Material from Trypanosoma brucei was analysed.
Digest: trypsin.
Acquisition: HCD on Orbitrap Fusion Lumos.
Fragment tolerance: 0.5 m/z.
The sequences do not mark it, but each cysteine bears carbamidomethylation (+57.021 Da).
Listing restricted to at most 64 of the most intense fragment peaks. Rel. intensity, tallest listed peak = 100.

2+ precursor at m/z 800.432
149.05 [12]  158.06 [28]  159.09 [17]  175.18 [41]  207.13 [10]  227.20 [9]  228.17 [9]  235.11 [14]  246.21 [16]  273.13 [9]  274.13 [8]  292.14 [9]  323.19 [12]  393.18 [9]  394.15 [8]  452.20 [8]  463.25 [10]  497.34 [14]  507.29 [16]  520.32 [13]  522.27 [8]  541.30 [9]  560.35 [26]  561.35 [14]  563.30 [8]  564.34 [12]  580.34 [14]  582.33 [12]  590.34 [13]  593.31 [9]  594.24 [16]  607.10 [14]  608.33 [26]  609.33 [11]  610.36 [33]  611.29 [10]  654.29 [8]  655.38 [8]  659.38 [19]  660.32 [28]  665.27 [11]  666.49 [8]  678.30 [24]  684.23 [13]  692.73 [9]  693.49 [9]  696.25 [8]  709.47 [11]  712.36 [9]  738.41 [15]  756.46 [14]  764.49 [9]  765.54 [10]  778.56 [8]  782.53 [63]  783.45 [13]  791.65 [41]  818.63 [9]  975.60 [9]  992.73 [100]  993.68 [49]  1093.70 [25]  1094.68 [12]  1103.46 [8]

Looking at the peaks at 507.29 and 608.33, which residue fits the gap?
Spacing 101.04 -> threonine (T), residue mass 101.05.

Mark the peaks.
175.18 y1+ +R, 497.34 y4+ +GHK, 610.36 y5+ +L, 709.47 y6+ +V, 992.73 y8+ +PW, 1093.70 y9+ +T, 273.13 b3+ +SQG, 507.29 b5+ +PH, 608.33 b6+ +T, 1103.46 b10+, 975.60 y8-NH3+, 590.34 b6-H2O+, 580.34 a6+, 791.65 precursor-H2O++, 609.33 b6+ 13C, 611.29 y5+ 13C, 993.68 y8+ 13C, 1094.68 y9+ 13C

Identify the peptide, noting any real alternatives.
#1 SQGPHTPWVLGHKR | confident

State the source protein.
60S ribosomal protein L34, putative (Tb11.01.1480, Q383V6), residues 40 to 53; it is shared, with other genes numbering 1.